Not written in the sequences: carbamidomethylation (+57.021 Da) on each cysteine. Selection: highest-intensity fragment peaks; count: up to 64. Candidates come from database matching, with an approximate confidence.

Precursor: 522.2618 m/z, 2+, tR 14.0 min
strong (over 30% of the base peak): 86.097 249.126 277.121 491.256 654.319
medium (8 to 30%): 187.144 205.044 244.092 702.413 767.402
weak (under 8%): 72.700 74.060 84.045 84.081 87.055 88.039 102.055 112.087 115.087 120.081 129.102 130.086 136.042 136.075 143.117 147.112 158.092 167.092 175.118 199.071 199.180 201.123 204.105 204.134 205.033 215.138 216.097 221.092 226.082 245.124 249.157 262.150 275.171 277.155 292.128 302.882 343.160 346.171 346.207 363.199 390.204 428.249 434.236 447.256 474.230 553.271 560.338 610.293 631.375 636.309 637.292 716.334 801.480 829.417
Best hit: EFIYACLK (moderate)
Peak identities:
m/z 84.045: immonium E-H2O
m/z 84.081: immonium K-NH3
m/z 86.097: immonium L/I
m/z 102.055: a1
m/z 120.081: immonium F
m/z 129.102: y1-H2O
m/z 130.086: y1-NH3
m/z 136.075: immonium Y
m/z 147.112: y1
m/z 249.126: a2
m/z 249.157: internal IY-CO
m/z 277.121: b2
m/z 277.155: internal IY
m/z 390.204: b3
m/z 474.230: y4-NH3
m/z 491.256: y4
m/z 553.271: b4
m/z 637.292: y5-NH3
m/z 654.319: y5
m/z 767.402: y6
Likely co-fragmented peptide: NEVAALTAAGK (2+), giving y2 204.134, b2 244.092, y3 275.171, b3 343.160, y4 346.207, y5 447.256, y6 560.338, y7 631.375, y8 702.413, y9 801.480

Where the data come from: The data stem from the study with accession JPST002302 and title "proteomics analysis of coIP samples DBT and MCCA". The sample material stems from Mus musculus. Sample details: treatment: anti-MCCA antibody pull-down. Digestion enzyme: trypsin. The instrument was Q Exactive, and the fragmentation method was HCD.